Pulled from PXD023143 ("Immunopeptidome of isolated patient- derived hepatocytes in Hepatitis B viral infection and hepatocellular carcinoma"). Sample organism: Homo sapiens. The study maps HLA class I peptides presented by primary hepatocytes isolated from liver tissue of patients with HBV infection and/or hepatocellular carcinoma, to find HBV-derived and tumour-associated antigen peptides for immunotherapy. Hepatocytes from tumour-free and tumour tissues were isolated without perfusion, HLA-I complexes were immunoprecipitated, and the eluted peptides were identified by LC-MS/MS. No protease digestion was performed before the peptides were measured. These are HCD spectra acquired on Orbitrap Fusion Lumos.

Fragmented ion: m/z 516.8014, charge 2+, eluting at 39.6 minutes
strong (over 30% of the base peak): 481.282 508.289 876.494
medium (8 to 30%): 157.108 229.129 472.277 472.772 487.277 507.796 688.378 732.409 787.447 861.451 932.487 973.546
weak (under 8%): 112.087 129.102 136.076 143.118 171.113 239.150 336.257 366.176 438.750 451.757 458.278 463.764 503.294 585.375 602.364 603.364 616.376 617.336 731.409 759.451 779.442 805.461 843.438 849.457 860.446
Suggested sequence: RPYLSAVRA
Assignment confidence: very strong
Modifications: none
Elemental formula: C46H77N15O12
Precursor error: +0.6 ppm
Cleavages seen: 8 of 8
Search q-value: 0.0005
Source protein: Actin-related protein 2/3 complex subunit 4 (ARPC4, P59998)
Protein positions: 6-14
Measured neutral mass: 1031.588 Da
Stretches of unproven order: none
Annotated peaks:
mz,ion
112.087,imm. R-17
136.076,imm. Y
143.118,int(AV-28)
171.113,int(AV)
229.129,y2-17
438.750,y8^2
463.764,b8-17^2
472.277,b8^2
503.294,y5
507.796,parent-18^2
508.289,parent-17^2
616.376,y6
617.336,b5
688.378,b6
759.451,a7
779.442,y7
787.447,b7
876.494,y8